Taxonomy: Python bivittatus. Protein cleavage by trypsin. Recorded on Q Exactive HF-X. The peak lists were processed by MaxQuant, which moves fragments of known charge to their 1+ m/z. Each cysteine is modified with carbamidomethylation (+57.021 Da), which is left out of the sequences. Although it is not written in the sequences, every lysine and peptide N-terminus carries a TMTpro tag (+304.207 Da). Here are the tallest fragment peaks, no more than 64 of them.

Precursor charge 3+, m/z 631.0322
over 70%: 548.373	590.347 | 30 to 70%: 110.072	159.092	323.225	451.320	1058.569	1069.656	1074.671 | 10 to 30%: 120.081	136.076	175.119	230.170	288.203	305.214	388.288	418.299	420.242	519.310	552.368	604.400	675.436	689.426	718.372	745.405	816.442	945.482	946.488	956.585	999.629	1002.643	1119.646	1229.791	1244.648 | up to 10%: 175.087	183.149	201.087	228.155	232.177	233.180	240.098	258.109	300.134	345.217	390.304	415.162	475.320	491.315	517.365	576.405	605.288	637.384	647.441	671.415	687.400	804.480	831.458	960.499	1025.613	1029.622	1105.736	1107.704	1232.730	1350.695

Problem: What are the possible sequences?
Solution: {"DVPEAELWVPK": "99%"}

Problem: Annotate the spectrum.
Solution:
mz,ion
159.092,imm. W
305.214,whole tag
420.242,b1+
451.320,y1+
491.315,a2+
519.310,b2+
548.373,y2+
647.441,y3+
745.405,b4+
816.442,b5+
945.482,b6+
1058.569,b7+
1244.648,b8+

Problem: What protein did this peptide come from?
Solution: Carboxylic ester hydrolase (LOC103053034, A0A9F2RCQ7), residues 97 to 107.